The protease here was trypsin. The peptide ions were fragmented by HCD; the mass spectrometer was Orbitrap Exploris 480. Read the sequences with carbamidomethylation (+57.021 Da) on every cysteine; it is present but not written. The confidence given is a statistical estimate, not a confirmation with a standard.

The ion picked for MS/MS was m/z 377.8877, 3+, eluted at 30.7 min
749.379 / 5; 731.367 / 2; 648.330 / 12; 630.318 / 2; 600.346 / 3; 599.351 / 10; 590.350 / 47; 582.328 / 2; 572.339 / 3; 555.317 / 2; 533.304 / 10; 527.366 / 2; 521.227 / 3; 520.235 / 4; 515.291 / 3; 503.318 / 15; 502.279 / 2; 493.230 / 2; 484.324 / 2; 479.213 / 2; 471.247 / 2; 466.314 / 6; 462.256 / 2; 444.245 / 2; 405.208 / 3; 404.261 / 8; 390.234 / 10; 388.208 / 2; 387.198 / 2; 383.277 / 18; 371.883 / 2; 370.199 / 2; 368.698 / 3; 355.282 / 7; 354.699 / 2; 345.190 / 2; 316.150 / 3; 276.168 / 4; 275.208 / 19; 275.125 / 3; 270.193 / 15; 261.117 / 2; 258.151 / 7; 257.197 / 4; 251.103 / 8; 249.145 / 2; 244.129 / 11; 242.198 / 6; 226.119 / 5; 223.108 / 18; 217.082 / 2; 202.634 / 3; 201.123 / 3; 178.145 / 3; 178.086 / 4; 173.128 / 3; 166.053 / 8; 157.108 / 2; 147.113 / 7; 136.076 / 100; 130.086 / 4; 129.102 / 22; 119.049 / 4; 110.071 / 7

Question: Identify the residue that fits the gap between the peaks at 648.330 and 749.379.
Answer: The peaks are 101.049 apart, matching threonine (T) with residue mass 101.048.

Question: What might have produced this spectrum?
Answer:
- RIITDETRK, 99%

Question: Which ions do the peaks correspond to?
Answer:
129.102 y1-H2O
383.277 b3
270.193 b2
648.330 y5
533.304 y4
599.351 b5
404.261 y3
147.113 y1
355.282 a3
258.151 y4-H2O++
466.314 b4-H2O
242.198 a2
749.379 y6
130.086 y1-NH3
515.291 y4-H2O
202.634 y3++
484.324 b4
371.883 prec-H2O+++
387.198 int ETR
731.367 y6-H2O
630.318 y5-H2O
582.328 b5-NH3

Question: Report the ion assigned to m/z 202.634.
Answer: Peak at m/z 202.634, assigned y3++: the last 3 residues (TRK), charge 2+.

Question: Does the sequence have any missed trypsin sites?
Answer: Uncut after R1 and R8; total 2.

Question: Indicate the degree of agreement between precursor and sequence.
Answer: The expected m/z is 377.8875, making the error +0.4 ppm.

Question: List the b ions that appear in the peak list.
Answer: b2, b3, b4 and b5.